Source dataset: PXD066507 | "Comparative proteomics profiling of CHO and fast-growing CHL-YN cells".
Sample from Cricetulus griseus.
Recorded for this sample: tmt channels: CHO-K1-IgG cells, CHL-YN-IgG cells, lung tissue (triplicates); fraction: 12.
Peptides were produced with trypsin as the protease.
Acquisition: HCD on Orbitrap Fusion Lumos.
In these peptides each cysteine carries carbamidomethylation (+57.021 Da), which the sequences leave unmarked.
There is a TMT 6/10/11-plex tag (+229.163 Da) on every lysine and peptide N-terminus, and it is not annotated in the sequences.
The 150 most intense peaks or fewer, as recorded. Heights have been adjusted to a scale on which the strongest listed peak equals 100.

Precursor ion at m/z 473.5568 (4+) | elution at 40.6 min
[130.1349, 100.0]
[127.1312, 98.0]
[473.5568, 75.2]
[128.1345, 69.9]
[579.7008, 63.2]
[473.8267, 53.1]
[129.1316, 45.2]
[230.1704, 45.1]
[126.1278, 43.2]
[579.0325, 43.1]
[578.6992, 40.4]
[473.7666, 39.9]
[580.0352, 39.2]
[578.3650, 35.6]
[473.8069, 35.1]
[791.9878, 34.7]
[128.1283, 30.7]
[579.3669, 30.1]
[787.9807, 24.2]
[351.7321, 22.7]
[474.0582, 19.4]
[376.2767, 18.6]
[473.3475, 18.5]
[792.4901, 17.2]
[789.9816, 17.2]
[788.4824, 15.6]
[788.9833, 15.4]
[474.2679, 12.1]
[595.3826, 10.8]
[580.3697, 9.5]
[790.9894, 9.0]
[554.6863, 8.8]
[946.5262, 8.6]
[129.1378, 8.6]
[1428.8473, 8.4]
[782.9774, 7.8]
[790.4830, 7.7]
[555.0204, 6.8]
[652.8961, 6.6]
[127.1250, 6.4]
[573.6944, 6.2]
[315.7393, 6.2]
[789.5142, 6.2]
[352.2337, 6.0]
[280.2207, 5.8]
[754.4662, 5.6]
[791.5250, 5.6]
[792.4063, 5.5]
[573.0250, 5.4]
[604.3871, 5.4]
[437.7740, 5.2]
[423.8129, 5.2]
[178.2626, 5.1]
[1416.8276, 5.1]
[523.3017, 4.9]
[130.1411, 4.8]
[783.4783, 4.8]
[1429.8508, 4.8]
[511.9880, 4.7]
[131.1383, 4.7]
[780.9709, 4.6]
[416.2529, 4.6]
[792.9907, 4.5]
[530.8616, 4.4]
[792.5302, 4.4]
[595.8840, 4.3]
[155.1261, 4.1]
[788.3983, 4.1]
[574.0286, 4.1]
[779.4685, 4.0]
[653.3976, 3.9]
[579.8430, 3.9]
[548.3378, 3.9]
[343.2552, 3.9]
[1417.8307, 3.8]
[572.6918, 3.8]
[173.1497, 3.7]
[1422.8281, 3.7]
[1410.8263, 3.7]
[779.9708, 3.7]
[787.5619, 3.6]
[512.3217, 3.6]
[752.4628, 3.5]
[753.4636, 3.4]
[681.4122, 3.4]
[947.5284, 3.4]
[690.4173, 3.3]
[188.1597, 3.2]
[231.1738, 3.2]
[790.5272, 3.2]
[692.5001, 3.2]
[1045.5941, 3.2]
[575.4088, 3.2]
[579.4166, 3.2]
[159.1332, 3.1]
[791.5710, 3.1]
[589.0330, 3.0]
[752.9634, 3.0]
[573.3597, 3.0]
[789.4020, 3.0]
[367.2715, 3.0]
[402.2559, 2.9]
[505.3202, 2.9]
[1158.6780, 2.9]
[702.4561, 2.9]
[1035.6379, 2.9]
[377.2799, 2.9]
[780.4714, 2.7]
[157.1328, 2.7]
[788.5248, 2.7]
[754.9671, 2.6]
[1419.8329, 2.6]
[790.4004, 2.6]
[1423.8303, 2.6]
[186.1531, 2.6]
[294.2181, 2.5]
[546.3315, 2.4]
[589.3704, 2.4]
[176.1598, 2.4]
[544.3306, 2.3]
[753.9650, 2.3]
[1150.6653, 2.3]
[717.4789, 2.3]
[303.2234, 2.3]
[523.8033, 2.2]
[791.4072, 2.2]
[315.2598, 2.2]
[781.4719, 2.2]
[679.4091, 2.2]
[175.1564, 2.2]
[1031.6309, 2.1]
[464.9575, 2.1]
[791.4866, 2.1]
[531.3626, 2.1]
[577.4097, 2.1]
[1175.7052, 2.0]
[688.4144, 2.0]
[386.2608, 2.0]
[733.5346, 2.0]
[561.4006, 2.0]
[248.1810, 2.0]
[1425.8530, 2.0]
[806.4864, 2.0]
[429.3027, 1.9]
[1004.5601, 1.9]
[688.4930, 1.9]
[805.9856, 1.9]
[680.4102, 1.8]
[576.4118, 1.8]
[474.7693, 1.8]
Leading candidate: KDEDVLKK
Match probability: 0.99
Lower-ranked matches: -
Mods: only the fixed ones; Theoretical neutral mass: 1890.1961 Da; Precursor mass error: +1.0 ppm; Backbone bonds with an ion: 7 of 7; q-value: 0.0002; Stretches of unproven order: none
What each peak is: [(376.28, "y1"), (733.53, "y2"), (367.27, "y2++"), (423.81, "y3++"), (530.86, "y5++"), (595.38, "y6++"), (652.90, "y7++"), (294.22, "b1++"), (702.46, "b2"), (351.73, "b2++"), (416.25, "b3++"), (946.53, "b4"), (1045.59, "b5"), (523.30, "b5++"), (1158.68, "b6"), (579.84, "b6++"), (473.56, "precursor++++"), (230.17, "cleaved tag"), (126.13, "reporter"), (127.13, "reporter"), (127.13, "reporter"), (128.13, "reporter"), (128.13, "reporter"), (129.13, "reporter"), (129.14, "reporter"), (130.13, "reporter"), (130.14, "reporter"), (131.14, "reporter"), (231.17, "cleaved tag isotope"), (352.23, "b2++ isotope"), (377.28, "y1 isotope"), (473.81, "precursor++++ isotope"), (474.06, "precursor++++ 2nd isotope"), (523.80, "b5++ isotope"), (531.36, "y5++ isotope"), (595.88, "y6++ isotope"), (653.40, "y7++ isotope"), (947.53, "b4 isotope")]